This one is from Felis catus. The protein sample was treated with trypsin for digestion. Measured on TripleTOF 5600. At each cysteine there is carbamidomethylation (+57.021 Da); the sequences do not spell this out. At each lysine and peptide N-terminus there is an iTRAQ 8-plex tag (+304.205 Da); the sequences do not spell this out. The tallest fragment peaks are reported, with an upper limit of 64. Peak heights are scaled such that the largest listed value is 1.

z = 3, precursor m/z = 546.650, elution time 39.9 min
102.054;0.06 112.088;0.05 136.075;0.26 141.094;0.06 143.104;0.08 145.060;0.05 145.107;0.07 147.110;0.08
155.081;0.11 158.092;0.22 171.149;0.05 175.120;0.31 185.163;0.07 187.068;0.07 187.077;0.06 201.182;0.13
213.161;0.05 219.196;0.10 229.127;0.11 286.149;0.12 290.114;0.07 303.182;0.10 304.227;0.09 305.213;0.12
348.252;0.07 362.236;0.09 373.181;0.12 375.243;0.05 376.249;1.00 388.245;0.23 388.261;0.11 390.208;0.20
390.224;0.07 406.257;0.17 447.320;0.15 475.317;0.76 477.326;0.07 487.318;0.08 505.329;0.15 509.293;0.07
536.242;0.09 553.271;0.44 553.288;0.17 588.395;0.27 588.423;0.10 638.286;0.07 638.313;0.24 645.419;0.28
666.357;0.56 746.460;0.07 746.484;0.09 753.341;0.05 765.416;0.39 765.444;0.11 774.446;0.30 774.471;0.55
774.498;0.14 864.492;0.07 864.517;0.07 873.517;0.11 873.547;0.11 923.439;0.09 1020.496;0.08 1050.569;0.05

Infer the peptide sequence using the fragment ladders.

The precursor sits at m/z 546.650 with charge 3+, so the neutral mass is 1636.928 Da.

y ladder from the C-terminus, baseline water + proton = 19.018:
y1 175.120: +156.102 = R
y 303.182: +128.062 = possibly Q, or A + G
y 390.208: +87.026 = S
y 553.271: +163.063 = Y
y 666.357: +113.086 = L/I
y 765.416: +99.059 = V
y 864.492: +99.076 = V
y 1050.569: +186.077 = possibly W, or A + D, or E + G
Difference between MH+ and the last y ion: 587.37 = a gap, left open

From a start of one proton (1.007), the b ions read from the N-terminal end:
b1 376.249: +375.242 = A with the terminal +304.21
b2 475.317: +99.068 = V
b3 588.395: +113.078 = L/I
b4 645.419: +57.024 = G
b5 774.471: +129.052 = E
b6 873.547: +99.076 = V

These singly charged ions give only part of the sequence: AVLGEVVLYS<128.062>R. Mass does not tell L from I, so L stands for either.

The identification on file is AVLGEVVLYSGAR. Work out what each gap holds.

The gap of 128.062 is GA, calculated 128.059.
The whole peptide comes to 1636.946 Da, against 1636.928 measured.

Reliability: 90%
Explained peaks: 175.120 y1, 303.182 y3, 390.208 y4, 553.271 y5, 666.357 y6, 765.416 y7, 864.492 y8, 1050.569 y10, 376.249 b1, 475.317 b2, 588.395 b3, 645.419 b4, 774.471 b5, 873.547 b6, 158.092 y1-NH3, 229.127 y2-NH3, 286.149 y3-NH3, 373.181 y4-NH3, 536.242 y5-NH3, 348.252 a1, 447.320 a2, 145.060 internal SG, 185.163 internal VL-CO, 213.161 internal VL, 102.054 Imm-E, 112.088 Imm-R-NH3, 136.075 Imm-Y, 305.213 intact tag